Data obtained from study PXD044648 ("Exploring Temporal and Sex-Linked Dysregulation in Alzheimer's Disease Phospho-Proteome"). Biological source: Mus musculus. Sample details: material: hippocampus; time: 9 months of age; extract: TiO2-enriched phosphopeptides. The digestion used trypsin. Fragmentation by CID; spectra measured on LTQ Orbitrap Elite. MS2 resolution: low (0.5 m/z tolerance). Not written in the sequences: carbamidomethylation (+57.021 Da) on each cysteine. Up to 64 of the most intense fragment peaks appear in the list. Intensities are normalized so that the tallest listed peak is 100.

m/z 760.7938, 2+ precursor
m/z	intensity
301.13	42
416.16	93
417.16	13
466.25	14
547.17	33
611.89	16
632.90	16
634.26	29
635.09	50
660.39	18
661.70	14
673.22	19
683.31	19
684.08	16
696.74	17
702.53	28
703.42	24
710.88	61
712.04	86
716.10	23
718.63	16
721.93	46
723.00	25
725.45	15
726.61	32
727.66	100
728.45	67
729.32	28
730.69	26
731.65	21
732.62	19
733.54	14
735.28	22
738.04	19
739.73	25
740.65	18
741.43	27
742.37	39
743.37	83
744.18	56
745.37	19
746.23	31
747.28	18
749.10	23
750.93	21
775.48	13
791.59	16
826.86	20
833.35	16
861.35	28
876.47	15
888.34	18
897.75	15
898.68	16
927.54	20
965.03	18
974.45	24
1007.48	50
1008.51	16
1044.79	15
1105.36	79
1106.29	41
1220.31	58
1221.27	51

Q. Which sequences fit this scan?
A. M(ox)FGS(ph)NLDLMDPGQ
P(correct): 99%

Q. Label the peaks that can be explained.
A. y_3 = 301.13; y_4 = 416.16; y_5 = 547.17; y_6 = 660.39; y_8 = 888.34; b_6 = 746.23; b_7 = 861.35; b_8 = 974.45; b_9 = 1105.36; b_10 = 1220.31; b_9-H3PO4 = 1007.48; p-H3PO4^2 = 712.04; y_4 M+1 = 417.16; b_6 M+1 = 747.28; b_9-H3PO4 M+1 = 1008.51; b_9 M+1 = 1106.29; b_10 M+1 = 1221.27

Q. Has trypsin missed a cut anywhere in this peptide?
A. None.

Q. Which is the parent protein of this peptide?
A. cAMP-dependent protein kinase type II-alpha regulatory subunit (Prkar2a, P12367), residues 389 to 401.